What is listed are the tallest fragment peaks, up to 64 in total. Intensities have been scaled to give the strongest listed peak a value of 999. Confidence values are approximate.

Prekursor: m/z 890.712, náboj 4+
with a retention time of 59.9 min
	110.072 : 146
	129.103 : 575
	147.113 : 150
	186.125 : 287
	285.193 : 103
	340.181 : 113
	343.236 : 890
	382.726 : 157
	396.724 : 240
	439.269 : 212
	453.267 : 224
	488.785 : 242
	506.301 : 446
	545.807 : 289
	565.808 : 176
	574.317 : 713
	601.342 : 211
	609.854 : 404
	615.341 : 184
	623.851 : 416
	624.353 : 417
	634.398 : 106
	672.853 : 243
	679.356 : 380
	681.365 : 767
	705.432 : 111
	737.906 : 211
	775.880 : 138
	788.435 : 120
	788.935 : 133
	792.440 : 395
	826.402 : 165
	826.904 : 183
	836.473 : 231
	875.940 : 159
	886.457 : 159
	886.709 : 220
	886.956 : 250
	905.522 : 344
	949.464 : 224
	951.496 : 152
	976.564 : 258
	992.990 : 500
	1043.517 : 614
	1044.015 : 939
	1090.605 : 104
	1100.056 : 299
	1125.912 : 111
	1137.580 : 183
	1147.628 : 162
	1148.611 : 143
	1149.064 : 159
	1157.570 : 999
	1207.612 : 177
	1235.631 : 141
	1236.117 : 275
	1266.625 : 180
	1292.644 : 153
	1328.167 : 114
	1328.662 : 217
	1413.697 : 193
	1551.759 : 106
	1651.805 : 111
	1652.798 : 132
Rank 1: GKVQEHLLANGVDLTSFVTHFEWDMAKYPVK
Estimated confidence: 0.99
Share of listed intensity explained: 88%
Cleavages seen: 25 of 30
From protein: V-type proton ATPase subunit C 2 (ATP6V1C2, Q8NEY4)
Residues whose order the peaks leave open: G1-K2, Q4-H6, S16-F17, P29-V30
Labelled peaks: 147.113 [y1]; 343.236 [y3]; 506.301 [y4]; 634.398 [y5]; 705.432 [y6]; 836.473 [y7]; 951.496 [y8]; 1137.580 [y9]; 1266.625 [y10]; 1413.697 [y11]; 775.880 [y12(2+)]; 1651.805 [y13]; 826.402 [y13(2+)]; 875.940 [y14(2+)]; 992.990 [y16(2+)]; 1043.517 [y17(2+)]; 1100.056 [y18(2+)]; 1157.570 [y19(2+)]; 1292.644 [y22(2+)]; 1328.167 [y23(2+)]; 186.125 [b2]; 285.193 [b3]; 679.356 [b6]; 340.181 [b6(2+)]; 792.440 [b7]; 396.724 [b7(2+)]; 905.522 [b8]; 453.267 [b8(2+)]; 976.564 [b9]; 488.785 [b9(2+)]; 1090.605 [b10]; 545.807 [b10(2+)]; 1147.628 [b11]; 574.317 [b11(2+)]; 623.851 [b12(2+)]; 681.365 [b13(2+)]; 737.906 [b14(2+)]; 788.435 [b15(2+)]; 129.103 [y1-H2O]; 1149.064 [y19-NH3(2+)]; 565.808 [b11-NH3(2+)]; 615.341 [b12-NH3(2+)]; 672.853 [b13-NH3(2+)]; 886.457 [p-NH3(4+)]; 110.072 [imm(H)]; 624.353 [b12(2+) 13C]; 788.935 [b15(2+) 13C]; 826.904 [y13(2+) 13C]; 886.709 [p-NH3(4+) 13C]; 886.956 [p-NH3(4+) 13C2]; 1044.015 [y17(2+) 13C]; 1328.662 [y23(2+) 13C]; 1652.798 [y13 13C]

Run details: Sample from Homo sapiens. Protease used: trypsin. Fragmentation was carried out by HCD.